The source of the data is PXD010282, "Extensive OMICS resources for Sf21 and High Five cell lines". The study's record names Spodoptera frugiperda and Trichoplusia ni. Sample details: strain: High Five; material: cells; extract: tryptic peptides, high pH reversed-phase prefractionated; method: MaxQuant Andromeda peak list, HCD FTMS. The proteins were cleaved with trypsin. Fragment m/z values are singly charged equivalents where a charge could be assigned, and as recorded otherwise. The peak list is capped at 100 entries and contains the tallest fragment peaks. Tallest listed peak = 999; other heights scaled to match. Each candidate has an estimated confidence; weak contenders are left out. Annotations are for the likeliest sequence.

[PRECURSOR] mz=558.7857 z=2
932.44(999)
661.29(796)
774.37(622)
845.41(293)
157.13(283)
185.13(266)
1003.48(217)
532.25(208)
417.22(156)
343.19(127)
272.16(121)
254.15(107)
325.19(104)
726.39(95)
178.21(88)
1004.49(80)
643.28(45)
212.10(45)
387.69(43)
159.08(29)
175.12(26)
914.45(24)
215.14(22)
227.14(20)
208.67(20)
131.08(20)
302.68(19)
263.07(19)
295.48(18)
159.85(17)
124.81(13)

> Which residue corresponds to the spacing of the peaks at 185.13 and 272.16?
The residue matching the gap of 87.03 is serine (S), residue mass 87.03.

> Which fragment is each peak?
175.12 (y_1), 417.22 (y_3), 532.25 (y_4), 661.29 (y_5), 774.37 (y_6), 387.69 (y_6^2), 845.41 (y_7), 932.44 (y_8), 1003.48 (y_9), 185.13 (b_2), 272.16 (b_3), 343.19 (b_4), 643.28 (y_5-H2O), 254.15 (b_3-H2O), 325.19 (b_4-H2O), 157.13 (a_2), 131.08 (int. AS-CO), 159.08 (int. AS)

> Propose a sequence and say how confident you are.
1) LASAIEDNQR: secure

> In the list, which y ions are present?
y1, y3, y4, y5, y6, y7, y8 and y9.

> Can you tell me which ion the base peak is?
The peak at m/z 932.44 is y_8: the last 8 residues (SAIEDNQR), charge 1+.

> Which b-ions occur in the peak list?
b2, b3 and b4.